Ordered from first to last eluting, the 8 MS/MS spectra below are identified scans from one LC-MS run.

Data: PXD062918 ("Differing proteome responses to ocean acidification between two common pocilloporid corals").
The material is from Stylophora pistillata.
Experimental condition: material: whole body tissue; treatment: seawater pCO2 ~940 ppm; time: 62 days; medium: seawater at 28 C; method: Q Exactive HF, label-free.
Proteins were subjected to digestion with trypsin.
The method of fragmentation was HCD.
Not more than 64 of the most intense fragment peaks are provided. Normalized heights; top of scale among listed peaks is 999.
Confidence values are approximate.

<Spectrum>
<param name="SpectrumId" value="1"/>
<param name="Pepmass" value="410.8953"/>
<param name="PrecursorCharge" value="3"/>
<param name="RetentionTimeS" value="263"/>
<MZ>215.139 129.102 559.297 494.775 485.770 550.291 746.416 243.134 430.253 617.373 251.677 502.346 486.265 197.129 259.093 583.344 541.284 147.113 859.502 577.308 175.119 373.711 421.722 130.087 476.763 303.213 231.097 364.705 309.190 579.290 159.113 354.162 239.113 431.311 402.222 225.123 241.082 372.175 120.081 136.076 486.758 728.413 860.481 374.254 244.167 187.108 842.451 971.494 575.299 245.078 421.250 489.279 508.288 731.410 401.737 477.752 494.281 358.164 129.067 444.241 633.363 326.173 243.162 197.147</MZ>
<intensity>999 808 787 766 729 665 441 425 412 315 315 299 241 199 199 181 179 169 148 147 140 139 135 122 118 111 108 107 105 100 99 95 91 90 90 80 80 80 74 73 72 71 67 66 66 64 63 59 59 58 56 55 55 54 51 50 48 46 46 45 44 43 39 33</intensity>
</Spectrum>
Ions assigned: 215.139 a2 | 129.102 y1-H2O | 559.297 y9++ | 494.775 y8++ | 485.770 y8-H2O++ | 550.291 y9-H2O++ | 746.416 y6 | 243.134 b2 | 430.253 y7++ | 617.373 y5 | 251.677 y4++ | 502.346 y4 | 486.265 y8-NH3++ | 259.093 int EE | 147.113 y1 | 859.502 y7 | 373.711 y6++ | 130.087 y1-NH3 | 303.213 y2 | 231.097 int EE-CO | 364.705 y6-H2O++ | 309.190 y5++ | 431.311 y3 | 225.123 b2-H2O | 241.082 int EE-H2O | 372.175 b3 | 245.078 int ED | 421.250 y7-H2O++ | 358.164 int LED | 243.162 y4-NH3++
Leading candidate: LEELEDAKRK
How sure: 0.99
Alternatives: none in contention
Formula: C52H91N15O19
Precursor error: +2.0 ppm
Measured neutral mass: 1229.664 Da
Order not fixed by the main ion series: none

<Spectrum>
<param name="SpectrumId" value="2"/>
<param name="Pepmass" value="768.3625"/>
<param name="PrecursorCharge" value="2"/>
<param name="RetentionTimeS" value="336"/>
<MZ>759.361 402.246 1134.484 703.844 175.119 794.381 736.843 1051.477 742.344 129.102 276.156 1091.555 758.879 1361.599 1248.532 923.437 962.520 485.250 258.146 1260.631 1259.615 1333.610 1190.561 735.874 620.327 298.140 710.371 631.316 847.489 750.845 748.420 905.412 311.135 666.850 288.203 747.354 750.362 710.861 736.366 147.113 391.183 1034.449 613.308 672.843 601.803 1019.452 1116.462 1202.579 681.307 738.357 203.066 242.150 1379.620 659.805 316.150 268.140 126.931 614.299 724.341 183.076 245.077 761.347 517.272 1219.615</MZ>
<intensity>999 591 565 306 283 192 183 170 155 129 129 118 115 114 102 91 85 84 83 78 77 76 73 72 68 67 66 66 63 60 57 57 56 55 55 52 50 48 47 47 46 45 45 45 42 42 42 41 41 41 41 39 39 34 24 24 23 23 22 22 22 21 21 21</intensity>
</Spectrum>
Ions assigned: 759.361 precursor-H2O++ | 402.246 y3 | 1134.484 b9 | 703.844 y11++ | 175.119 y1 | 794.381 y6 | 1051.477 y8 | 742.344 b6 | 1361.599 b11 | 1248.532 b10 | 485.250 b4 | 1333.610 a11 | 1190.561 y9-NH3 | 631.316 y5 | 905.412 b7 | 311.135 b3-H2O | 288.203 y2 | 1034.449 y8-NH3 | 613.308 b5 | 1019.452 b8 | 1116.462 b9-H2O | 681.307 b11++ | 659.805 y10-NH3++ | 614.299 y5-NH3 | 724.341 b6-H2O | 183.076 b2-H2O | 517.272 y4
Leading candidate: EAQRQEYNDNLR
How sure: 0.99
Alternatives: none in contention
Formula: C62H98N22O24
Precursor error: -1.3 ppm
Measured neutral mass: 1534.710 Da
Order not fixed by the main ion series: A2-R4

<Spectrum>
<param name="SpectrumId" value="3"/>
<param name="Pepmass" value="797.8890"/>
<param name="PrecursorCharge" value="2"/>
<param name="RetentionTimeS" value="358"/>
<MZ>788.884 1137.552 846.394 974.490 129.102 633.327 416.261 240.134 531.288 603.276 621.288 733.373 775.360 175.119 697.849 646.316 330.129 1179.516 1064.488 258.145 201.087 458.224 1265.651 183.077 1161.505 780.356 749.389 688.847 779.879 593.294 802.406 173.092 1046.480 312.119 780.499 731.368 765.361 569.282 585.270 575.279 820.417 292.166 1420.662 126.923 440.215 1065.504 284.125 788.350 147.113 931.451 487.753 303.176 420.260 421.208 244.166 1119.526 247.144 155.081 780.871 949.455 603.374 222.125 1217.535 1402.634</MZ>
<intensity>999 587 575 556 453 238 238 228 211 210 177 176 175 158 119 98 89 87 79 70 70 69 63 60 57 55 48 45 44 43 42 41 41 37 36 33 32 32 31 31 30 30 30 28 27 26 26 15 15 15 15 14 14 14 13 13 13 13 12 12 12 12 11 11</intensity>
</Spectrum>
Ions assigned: 788.884 precursor-H2O++ | 1137.552 y9 | 846.394 y7 | 974.490 y8 | 633.327 y10++ | 416.261 y3 | 240.134 int EK-H2O | 531.288 y4 | 603.276 b5-H2O | 621.288 b5 | 733.373 y12++ | 775.360 y6 | 175.119 y1 | 697.849 y11++ | 646.316 y5 | 330.129 b3 | 1179.516 b10 | 1064.488 b9 | 258.145 int EK | 201.087 b2 | 458.224 b4 | 1265.651 y10 | 183.077 b2-H2O | 1161.505 b10-H2O | 749.389 b6 | 688.847 y11-H2O++ | 593.294 a5 | 802.406 b7-H2O | 173.092 a2 | 1046.480 b9-H2O | 312.119 b3-H2O | 731.368 b6-H2O | 569.282 y9++ | 820.417 b7 | 292.166 int KY | 1420.662 b12 | 440.215 b4-H2O | 931.451 b8-H2O | 487.753 y8++ | 303.176 y2 | 420.260 int KYK | 421.208 int EKY | 949.455 b8
Leading candidate: EAEKYKAEDDLQR
How sure: 0.99
Alternatives: none in contention
Formula: C67H107N19O26
Precursor error: -0.0 ppm
Measured neutral mass: 1593.763 Da
Order not fixed by the main ion series: none

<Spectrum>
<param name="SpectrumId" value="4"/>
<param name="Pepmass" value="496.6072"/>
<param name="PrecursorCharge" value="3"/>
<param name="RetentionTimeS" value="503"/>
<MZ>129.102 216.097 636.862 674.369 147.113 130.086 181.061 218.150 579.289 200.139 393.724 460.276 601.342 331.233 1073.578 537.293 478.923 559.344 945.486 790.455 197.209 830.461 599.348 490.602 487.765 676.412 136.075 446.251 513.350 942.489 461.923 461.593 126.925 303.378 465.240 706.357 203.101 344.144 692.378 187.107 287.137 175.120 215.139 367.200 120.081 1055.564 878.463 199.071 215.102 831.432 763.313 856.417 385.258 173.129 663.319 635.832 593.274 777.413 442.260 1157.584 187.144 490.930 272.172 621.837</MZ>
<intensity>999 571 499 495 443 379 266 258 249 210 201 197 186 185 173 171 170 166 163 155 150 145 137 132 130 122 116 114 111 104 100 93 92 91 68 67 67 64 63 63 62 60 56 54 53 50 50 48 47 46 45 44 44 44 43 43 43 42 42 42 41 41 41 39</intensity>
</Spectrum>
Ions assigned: 129.102 y1-H2O | 216.097 b2 | 636.862 y12++ | 674.369 y6 | 147.113 y1 | 130.086 y1-NH3 | 218.150 y2 | 579.289 b11++ | 200.139 y2-H2O | 460.276 y4 | 601.342 y11++ | 331.233 y3 | 1073.578 y10 | 537.293 y10++ | 559.344 y5 | 945.486 y9 | 830.461 y8 | 490.602 precursor-H2O+++ | 465.240 b9++ | 344.144 int DVE | 692.378 y13-NH3++ | 187.107 int VD-CO | 287.137 b3 | 1055.564 y10-H2O | 199.071 b2-NH3 | 215.102 int VD | 635.832 b12++ | 442.260 y4-H2O | 1157.584 b11 | 490.930 precursor-NH3+++
Leading candidate: SQAKKDGVDVEIAK
How sure: 0.99
Alternatives: none in contention
Formula: C63H110N18O23
Precursor error: +0.4 ppm
Measured neutral mass: 1486.800 Da
Order not fixed by the main ion series: S1-Q2, G7-V8

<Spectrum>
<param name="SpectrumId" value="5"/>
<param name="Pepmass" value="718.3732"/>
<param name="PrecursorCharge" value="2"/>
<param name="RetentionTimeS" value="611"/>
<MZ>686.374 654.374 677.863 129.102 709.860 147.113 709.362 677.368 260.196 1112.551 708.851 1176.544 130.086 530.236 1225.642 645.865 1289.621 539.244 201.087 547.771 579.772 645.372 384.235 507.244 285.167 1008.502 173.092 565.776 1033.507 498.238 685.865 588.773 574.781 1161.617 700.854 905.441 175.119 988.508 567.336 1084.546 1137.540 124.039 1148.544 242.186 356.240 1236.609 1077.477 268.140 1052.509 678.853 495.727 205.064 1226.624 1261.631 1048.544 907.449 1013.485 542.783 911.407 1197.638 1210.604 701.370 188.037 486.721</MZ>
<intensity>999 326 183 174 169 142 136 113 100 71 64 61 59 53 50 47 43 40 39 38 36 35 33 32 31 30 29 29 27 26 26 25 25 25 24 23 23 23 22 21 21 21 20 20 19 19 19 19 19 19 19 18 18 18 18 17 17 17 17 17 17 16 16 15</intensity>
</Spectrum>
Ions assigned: 686.374 precursor-CH4SO++ | 129.102 y1-H2O | 709.860 precursor-NH3++ | 147.113 y1 | 709.362 precursor-H2O++ | 260.196 y2 | 1112.551 b10-CH4SO | 1176.544 b10 | 130.086 y1-NH3 | 530.236 b9-H2O++ | 1289.621 b11 | 539.244 b9++ | 579.772 b10-H2O++ | 384.235 b3 | 285.167 b2 | 588.773 b10++ | 988.508 y9-CH4SO | 242.186 y2-H2O | 356.240 a3 | 1077.477 b9 | 268.140 b2-NH3 | 1052.509 y9 | 495.727 b8++ | 1261.631 a11 | 1013.485 b9-CH4SO | 486.721 b8-H2O++
Leading candidate: QRVPNM(+15.99)TM(+15.99)SVIK
How sure: 0.99
Alternatives: none in contention
Formula: C59H106N18O19S2
Precursor error: -0.3 ppm
Measured neutral mass: 1434.732 Da
Order not fixed by the main ion series: Q1-R2, P4-M8

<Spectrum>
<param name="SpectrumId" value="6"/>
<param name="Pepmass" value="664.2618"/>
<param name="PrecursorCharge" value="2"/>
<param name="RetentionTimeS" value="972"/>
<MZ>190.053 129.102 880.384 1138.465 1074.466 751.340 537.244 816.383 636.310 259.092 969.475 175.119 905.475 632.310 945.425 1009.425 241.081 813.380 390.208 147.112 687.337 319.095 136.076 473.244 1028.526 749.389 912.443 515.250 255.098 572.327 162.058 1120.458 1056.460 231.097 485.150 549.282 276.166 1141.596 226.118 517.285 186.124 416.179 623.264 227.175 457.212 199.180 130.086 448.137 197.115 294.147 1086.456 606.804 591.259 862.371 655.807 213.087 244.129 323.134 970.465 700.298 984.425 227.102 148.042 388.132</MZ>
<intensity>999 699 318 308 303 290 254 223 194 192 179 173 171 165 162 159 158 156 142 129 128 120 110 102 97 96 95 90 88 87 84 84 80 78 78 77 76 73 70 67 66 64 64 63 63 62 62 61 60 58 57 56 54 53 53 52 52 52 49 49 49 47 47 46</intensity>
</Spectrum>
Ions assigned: 190.053 b1 | 880.384 y7 | 1138.465 y9 | 1074.466 y9-CH4SO | 751.340 y6 | 537.244 y4 | 816.383 y7-CH4SO | 636.310 y5 | 175.119 y1 | 945.425 y8-CH4SO | 1009.425 y8 | 390.208 y3 | 687.337 y6-CH4SO | 319.095 b2 | 473.244 y4-CH4SO | 255.098 b2-CH4SO | 162.058 a1 | 1120.458 y9-H2O | 276.166 y2 | 448.137 b3 | 862.371 y7-H2O | 388.132 int EEE
Leading candidate: (+42.01)-M(+15.99)EEEDVM(+15.99)NTR
How sure: 0.99
Alternatives: none in contention
Formula: C50H82N14O24S2
Precursor error: +1.7 ppm
Measured neutral mass: 1326.509 Da
Order not fixed by the main ion series: none
Likely also present: DDKGVIQDYM(+15.99)K [z=2] - 147.112 y1 | 294.147 y2 | 416.179 b4 | 457.212 y3 | 700.298 y5 | 813.380 y6 | 912.443 y7 | 969.475 y8

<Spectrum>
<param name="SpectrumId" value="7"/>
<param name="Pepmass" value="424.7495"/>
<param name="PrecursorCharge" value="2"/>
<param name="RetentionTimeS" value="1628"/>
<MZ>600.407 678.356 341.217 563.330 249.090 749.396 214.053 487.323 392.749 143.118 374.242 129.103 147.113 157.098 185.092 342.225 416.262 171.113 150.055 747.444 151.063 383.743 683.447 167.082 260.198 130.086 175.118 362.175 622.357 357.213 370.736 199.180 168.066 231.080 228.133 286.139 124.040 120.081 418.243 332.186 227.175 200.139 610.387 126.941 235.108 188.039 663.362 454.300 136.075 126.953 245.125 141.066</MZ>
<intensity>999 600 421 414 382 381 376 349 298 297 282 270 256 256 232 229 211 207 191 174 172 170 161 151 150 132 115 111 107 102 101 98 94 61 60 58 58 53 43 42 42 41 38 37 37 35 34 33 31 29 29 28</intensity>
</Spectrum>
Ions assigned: 600.407 y5 | 341.217 int LLN | 249.090 b2 | 487.323 y4 | 392.749 precursor-CH4SO++ | 374.242 y3 | 129.103 y1-H2O | 147.113 y1 | 185.092 b2-CH4SO | 747.444 y6 | 683.447 y6-CH4SO | 260.198 y2 | 130.086 y1-NH3 | 362.175 b3 | 357.213 y3-NH3 | 231.080 b2-H2O | 454.300 int LLNL
Leading candidate: TM(+15.99)LLNLK
How sure: 0.99
Alternatives: none in contention
Formula: C37H69N9O11S
Precursor error: +0.8 ppm
Measured neutral mass: 847.484 Da
Order not fixed by the main ion series: none

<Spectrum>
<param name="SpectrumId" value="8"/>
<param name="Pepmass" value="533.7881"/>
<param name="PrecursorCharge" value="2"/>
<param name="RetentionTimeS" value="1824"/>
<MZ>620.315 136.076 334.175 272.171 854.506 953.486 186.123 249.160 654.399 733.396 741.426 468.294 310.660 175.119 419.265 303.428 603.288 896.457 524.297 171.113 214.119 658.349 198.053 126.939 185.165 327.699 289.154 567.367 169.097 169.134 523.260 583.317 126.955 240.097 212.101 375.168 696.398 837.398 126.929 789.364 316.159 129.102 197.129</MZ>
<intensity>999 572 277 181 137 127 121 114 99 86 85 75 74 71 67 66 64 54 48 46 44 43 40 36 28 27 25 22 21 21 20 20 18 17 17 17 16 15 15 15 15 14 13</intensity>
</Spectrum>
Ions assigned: 620.315 y5 | 136.076 imm(Y) | 334.175 b3 | 953.486 y8 | 733.396 y6 | 310.660 y5++ | 175.119 y1 | 603.288 y5-NH3 | 896.457 y7 | 171.113 b2 | 658.349 b6 | 523.260 y4 | 212.101 int PN | 375.168 int PNY
Leading candidate: LGYIPNYAR
How sure: 0.99
Alternatives: none in contention
Formula: C50H75N13O13
Precursor error: +0.9 ppm
Measured neutral mass: 1065.562 Da
Order not fixed by the main ion series: Y7-A8